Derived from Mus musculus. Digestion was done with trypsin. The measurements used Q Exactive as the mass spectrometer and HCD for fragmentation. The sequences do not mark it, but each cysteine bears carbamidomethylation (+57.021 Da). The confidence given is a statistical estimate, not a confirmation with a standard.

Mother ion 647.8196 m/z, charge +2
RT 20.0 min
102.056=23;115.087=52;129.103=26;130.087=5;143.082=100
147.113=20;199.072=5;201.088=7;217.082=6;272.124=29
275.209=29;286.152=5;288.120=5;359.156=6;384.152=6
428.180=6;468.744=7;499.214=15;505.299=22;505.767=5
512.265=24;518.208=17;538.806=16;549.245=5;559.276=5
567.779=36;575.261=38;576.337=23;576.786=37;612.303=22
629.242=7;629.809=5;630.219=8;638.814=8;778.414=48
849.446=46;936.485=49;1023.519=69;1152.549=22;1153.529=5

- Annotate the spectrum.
  b2	143.082
y10	1023.519
a2	115.087
y9	936.485
y7	778.414
y8	849.446
y11(2+)	576.786
y11-18(2+)	567.779
y2	275.209
b3	272.124
y1-18	129.103
y10(2+)	512.265
y5	576.337
imm. E	102.056
y4	505.299
y11	1152.549
y12(2+)	612.303
y1	147.113
b6-18	499.214
precursor-18(2+)	638.814
y9(2+)	468.744
internal-AE	201.088
b5-18	428.180
b4	359.156
internal-ES	217.082
internal-AES	288.120
internal-ES-18	199.072
y1-17	130.087

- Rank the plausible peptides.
  AAESSAMAATEKK
Assignment confidence: confident, 99%

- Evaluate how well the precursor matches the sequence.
  Theoretical m/z = 647.8190, thus error = +0.9 ppm.

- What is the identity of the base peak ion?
  The ion b2 gives the peak at m/z 143.082; it corresponds to the first 2 residues (AA), charge 1+.

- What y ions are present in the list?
  y1, y2, y4, y5, y7, y8, y9, y10, y11 and y12.